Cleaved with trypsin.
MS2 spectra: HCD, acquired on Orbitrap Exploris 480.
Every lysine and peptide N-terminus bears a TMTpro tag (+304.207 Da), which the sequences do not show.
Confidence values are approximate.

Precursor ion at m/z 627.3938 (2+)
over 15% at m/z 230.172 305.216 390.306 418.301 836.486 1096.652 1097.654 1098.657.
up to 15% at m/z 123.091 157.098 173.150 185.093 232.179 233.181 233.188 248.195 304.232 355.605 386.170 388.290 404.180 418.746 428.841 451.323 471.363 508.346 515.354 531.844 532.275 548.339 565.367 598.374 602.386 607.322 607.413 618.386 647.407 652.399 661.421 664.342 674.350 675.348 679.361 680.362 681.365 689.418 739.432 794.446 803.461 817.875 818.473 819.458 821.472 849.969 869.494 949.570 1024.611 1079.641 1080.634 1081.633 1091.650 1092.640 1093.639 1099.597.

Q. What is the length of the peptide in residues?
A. The peptide is 7 residues long.

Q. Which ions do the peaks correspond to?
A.
mz,ion
451.323,y1
508.346,y2
565.367,y3
652.399,y4
739.432,y5
836.486,y6
418.746,y6^2
418.301,b1
515.354,b2
602.386,b3
689.418,b4
803.461,b6
548.339,y3-NH3
818.473,y6-H2O
819.458,y6-NH3
390.306,a1
661.421,a4
618.386,parent-H2O^2
157.098,internal PS-CO
185.093,internal PS
386.170,internal PSSGG
305.216,tag ion

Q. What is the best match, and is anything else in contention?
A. IPSSGGK
Confidence: 0.99

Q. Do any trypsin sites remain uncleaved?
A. It has none.

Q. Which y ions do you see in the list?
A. y1, y2, y3, y4, y5 and y6.